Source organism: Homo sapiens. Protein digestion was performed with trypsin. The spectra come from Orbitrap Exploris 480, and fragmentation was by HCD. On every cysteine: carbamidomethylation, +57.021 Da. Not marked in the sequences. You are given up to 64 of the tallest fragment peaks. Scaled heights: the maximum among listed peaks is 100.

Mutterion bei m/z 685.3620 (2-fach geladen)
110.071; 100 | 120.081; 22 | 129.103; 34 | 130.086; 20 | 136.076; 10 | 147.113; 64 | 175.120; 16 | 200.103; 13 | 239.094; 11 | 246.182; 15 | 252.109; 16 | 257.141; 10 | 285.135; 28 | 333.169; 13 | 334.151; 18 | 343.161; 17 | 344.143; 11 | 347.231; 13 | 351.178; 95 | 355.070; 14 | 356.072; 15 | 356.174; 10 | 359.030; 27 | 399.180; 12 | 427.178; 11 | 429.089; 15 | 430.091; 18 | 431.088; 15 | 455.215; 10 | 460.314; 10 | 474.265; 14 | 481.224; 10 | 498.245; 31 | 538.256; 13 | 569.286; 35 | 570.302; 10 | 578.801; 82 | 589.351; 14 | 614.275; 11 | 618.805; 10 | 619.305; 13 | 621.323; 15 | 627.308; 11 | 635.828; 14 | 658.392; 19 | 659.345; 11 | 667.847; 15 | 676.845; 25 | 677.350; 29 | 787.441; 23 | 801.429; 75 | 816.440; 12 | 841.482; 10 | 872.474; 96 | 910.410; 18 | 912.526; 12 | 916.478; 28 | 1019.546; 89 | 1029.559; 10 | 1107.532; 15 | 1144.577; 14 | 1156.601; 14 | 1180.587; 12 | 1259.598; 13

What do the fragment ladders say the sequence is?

The neutral mass of the precursor (m/z 685.3620, 2+) is 1368.709 Da.

y-ion series, C-terminus onward, starting at 19.018 (water plus a proton):
y1 147.113: +128.095 = K
y2 246.182: +99.069 = V
y3 347.231: +101.049 = T
y4 460.314: +113.083 = L/I
y5 589.351: +129.037 = E
y7 801.429: +212.078 = maybe D + P; order not shown
y8 872.474: +71.045 = A
y9 1019.546: +147.072 = F
y10 1156.601: +137.055 = H
Beyond the last y ion, up to the whole peptide (MH+): 213.12 = maybe G + R, or N + V; order not shown

b series, read from the N-terminus, beginning at a proton (1.007):
b ion 351.178: +350.171 = an unresolved gap
b ion 498.245: +147.067 = F
b ion 569.286: +71.041 = A
b ion 910.410: +341.124 = an unresolved gap

Result: [213.12 Da]HFA[212.078 Da]ELTVK, incomplete where a mass is shown. L is written for L/I.

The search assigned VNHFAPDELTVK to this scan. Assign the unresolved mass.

VN weighs 213.111, for the gap of 213.12.
PD weighs 212.080, for the gap of 212.078.
The peptide's calculated mass is 1368.704 Da.

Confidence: near certain, 99%
Interpreted peaks: 110.071: imm(H), 872.474: y8, 351.178: b3, 1019.546: y9, 578.801: y10^2+, 801.429: y7, 147.113: y1, 569.286: b5, 129.103: y1-H2O, 498.245: b4, 677.350: precursor-NH3^2+ isotope, 285.135: HF internal, 676.845: precursor-NH3^2+, 120.081: imm(F), 130.086: y1-NH3, 910.410: b8, 334.151: b3-NH3, 252.109: NH internal, 246.182: y2, 1107.532: b10-NH3, 1156.601: y10, 589.351: y5, 635.828: y11^2+, 347.231: y3, 333.169: b3-H2O, 399.180: NHF internal, 627.308: y11-NH3^2+, 455.215: PDEL internal, 356.174: HFA internal, 257.141: HF-CO internal, 460.314: y4, 481.224: b4-NH3